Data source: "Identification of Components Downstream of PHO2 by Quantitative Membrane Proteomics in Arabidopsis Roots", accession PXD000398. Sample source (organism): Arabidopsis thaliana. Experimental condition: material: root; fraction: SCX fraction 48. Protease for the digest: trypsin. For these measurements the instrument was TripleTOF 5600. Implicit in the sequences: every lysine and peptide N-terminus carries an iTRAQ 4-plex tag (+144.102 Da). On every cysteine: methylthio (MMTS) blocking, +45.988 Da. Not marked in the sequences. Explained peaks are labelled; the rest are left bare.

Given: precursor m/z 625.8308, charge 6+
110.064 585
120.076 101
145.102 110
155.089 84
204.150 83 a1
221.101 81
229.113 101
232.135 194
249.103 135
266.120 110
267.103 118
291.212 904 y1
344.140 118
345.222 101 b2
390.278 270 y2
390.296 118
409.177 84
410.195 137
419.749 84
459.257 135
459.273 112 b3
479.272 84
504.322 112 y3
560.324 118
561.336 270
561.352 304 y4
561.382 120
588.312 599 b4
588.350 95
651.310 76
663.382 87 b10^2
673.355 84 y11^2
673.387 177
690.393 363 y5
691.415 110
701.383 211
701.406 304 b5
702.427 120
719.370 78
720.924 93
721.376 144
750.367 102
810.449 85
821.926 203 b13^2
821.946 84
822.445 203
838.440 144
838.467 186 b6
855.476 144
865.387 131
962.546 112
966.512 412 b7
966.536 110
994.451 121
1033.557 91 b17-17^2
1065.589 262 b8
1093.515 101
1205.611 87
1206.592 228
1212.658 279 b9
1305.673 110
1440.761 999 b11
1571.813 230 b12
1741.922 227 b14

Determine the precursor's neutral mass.
The calculation (m/z − 1.00728) × 6 returns 3748.941 Da.

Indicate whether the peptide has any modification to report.
None.

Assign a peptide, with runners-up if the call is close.
  SLNELHQVFLDMAVLVEHQGAQLDDIEGNVK (99%)

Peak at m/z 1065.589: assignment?
The peak at m/z 1065.589 belongs to b8, i.e. the first 8 residues (SLNELHQV), charge 1+.

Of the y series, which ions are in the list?
y1, y2, y3, y4, y5 and y11.

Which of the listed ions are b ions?
b2, b3, b4, b5, b6, b7, b8, b9, b10, b11, b12, b13 and b14.